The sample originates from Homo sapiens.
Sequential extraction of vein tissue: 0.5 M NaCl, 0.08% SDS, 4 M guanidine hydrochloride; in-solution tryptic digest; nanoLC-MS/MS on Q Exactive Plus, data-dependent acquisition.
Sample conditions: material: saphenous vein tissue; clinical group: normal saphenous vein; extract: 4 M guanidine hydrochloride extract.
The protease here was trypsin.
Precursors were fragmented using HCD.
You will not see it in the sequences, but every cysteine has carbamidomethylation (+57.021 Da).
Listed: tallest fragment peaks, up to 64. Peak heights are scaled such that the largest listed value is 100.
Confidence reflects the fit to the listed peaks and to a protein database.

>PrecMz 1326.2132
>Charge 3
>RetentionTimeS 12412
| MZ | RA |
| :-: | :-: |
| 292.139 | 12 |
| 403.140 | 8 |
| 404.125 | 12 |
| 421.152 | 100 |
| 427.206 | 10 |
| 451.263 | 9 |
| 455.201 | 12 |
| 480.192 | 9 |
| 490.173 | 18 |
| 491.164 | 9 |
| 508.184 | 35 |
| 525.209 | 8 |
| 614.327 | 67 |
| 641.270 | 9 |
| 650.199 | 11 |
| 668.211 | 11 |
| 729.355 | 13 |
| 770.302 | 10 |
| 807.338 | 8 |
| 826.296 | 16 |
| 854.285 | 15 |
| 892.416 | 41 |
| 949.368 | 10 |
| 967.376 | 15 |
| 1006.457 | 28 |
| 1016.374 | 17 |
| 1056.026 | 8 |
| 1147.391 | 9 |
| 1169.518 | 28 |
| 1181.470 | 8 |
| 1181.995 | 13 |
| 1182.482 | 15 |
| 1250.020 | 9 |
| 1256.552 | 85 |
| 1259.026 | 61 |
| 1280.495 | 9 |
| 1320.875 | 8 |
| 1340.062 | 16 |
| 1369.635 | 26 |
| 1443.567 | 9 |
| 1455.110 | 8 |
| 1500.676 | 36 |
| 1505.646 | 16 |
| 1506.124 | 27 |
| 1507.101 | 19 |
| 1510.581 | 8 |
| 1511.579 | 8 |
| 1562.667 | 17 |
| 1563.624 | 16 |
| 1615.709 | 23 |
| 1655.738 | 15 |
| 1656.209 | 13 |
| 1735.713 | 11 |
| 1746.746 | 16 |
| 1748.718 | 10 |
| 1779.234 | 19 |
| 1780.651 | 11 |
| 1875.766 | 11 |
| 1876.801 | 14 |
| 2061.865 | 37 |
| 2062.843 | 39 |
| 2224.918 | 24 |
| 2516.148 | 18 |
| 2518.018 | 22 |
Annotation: {"451.263": "y3+", "614.327": "y4+", "729.355": "y5+", "892.416": "y6+", "1006.457": "y7+", "1169.518": "y8+", "1256.552": "y9+", "1369.635": "y10+", "1500.676": "y11+", "1615.709": "y12+", "1746.746": "y13+", "1875.766": "y14+", "2061.865": "y16+", "2224.918": "y17+", "1340.062": "y21++", "1455.110": "y23++", "1505.646": "y24++", "421.152": "b3+", "508.184": "b4+", "668.211": "b5+", "854.285": "b6+", "967.376": "b7+", "1181.470": "b19++", "1250.020": "y20-NH3++", "403.140": "b3-H2O+", "490.173": "b4-H2O+", "650.199": "b5-H2O+", "949.368": "b7-H2O+", "1280.495": "b10-H2O+", "1443.567": "b11-H2O+", "480.192": "a4+", "826.296": "a6+", "292.139": "int. PGH", "455.201": "int. YPGH", "641.270": "int. PGHYGE"}
Rank 1: CPYSCWLTTEYPGHYGEEMDMISYNYDYYIR
Estimated probability: 0.99
Runners-up: nothing close
Modified residues: only the fixed ones
Chemical formula: C179H242N40O56S4
Theoretical neutral mass: 3975.6201 Da
Explained intensity: 64%
Bond coverage: 21 of 30
Protein: Dermatopontin (DPT, Q07507)
Residues: 139-169
Neutral mass: 3975.618 Da